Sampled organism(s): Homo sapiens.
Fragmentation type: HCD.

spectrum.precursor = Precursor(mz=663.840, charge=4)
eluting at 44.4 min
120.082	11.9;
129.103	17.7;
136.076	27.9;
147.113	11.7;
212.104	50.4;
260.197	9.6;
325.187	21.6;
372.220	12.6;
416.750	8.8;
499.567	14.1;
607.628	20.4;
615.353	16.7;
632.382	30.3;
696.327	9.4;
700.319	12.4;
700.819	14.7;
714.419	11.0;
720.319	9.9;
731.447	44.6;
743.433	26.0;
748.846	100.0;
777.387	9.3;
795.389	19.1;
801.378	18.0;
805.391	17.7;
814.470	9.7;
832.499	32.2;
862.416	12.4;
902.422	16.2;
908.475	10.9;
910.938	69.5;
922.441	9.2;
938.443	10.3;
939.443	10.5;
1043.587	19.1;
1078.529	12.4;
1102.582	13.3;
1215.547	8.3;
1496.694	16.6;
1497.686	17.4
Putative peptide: KYILNVTPNLPNAFEHGGEFTYK
ID confidence: 0.90
PTMs: none | Formula: C124H182N30O35 | Monoisotopic mass: 2651.3384 Da | Matched intensity: 80% | Bonds covered: 10 of 22 | Taxon: Homo sapiens | Observed mass: 2651.331 Da
Explained peaks: y1 147.113 | y7 801.378 | y8 938.443 | y12^2+ 700.319 | y13 1496.694 | y13^2+ 748.846 | y13^3+ 499.567 | y14^2+ 805.391 | y15^2+ 862.416 | y16^2+ 910.938 | y16^3+ 607.628 | b5 632.382 | b6 731.447 | b7 832.499 | b7^2+ 416.750 | b9 1043.587 | y1-H2O 129.103 | y16-NH3^2+ 902.422 | b5-NH3 615.353 | b6-NH3 714.419 | internal PN 212.104 | internal PNL 325.187 | Imm-F 120.082 | Imm-Y 136.076 | y12^2+ isotope 700.819 | y8 isotope 939.443 | y13 isotope 1497.686